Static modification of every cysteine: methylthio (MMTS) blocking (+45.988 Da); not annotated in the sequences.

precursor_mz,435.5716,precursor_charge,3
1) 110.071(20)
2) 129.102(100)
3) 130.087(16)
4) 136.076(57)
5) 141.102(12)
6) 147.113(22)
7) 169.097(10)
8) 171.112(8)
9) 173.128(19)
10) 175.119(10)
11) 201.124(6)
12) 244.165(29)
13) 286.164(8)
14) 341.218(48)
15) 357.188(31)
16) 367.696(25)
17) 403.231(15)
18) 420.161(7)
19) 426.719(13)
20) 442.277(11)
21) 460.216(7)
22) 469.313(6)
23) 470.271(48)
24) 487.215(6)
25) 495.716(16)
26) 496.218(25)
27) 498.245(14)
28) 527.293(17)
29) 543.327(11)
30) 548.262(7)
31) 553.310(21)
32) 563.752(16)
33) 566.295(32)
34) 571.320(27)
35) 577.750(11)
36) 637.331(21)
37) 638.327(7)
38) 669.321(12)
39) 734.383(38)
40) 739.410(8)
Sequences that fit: {"RAEITPAYGAQK": 0.99}
PTMs: none; Formula: C57H93N17O18; Share of listed intensity explained: 64%; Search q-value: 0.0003; Source protein: Growth hormone-inducible transmembrane protein (Ghitm, Q5XIA8); Location: 302-313; Protein's organism: Rattus norvegicus
Matched peaks:
1) 110.071(20) = ?
2) 129.102(100) = y(1)-H2O
3) 130.087(16) = y(1)-NH3
4) 136.076(57) = Imm-Y
5) 141.102(12) = internal PA-CO
6) 147.113(22) = y(1)
7) 169.097(10) = internal PA
8) 171.112(8) = ?
9) 173.128(19) = ?
10) 175.119(10) = ?
11) 201.124(6) = ?
12) 244.165(29) = ?
13) 286.164(8) = b(5)^2
14) 341.218(48) = ?
15) 357.188(31) = b(3)
16) 367.696(25) = y(7)^2
17) 403.231(15) = y(4)
18) 420.161(7) = ?
19) 426.719(13) = ?
20) 442.277(11) = a(4)
21) 460.216(7) = internal PAYGA
22) 469.313(6) = ?
23) 470.271(48) = b(4)
24) 487.215(6) = ?
25) 495.716(16) = ?
26) 496.218(25) = ?
27) 498.245(14) = ?
28) 527.293(17) = ?
29) 543.327(11) = a(5)
30) 548.262(7) = ?
31) 553.310(21) = b(5)-H2O
32) 563.752(16) = ?
33) 566.295(32) = y(5)
34) 571.320(27) = b(5)
35) 577.750(11) = ?
36) 637.331(21) = y(6)
37) 638.327(7) = ?
38) 669.321(12) = ?
39) 734.383(38) = y(7)
40) 739.410(8) = b(7)

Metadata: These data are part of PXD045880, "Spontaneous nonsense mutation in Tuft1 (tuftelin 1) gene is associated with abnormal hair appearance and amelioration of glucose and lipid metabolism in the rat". Organism of origin: Rattus norvegicus. Liver powder solubilised in 1% SDS, reduced with TCEP, alkylated with MMTS, SP4 cleanup, Lys-C/trypsin digestion, C18 desalting; 50 cm C18 nanoLC, 120 min gradient, Orbitrap Exploris 480 DDA with FAIMS (-40/-60 V). The sample: strain: BXH6 recombinant inbred; material: liver; genotype: wild type. The peptides result from digestion with trypsin. Spectra were recorded on Orbitrap Exploris 480 using HCD fragmentation.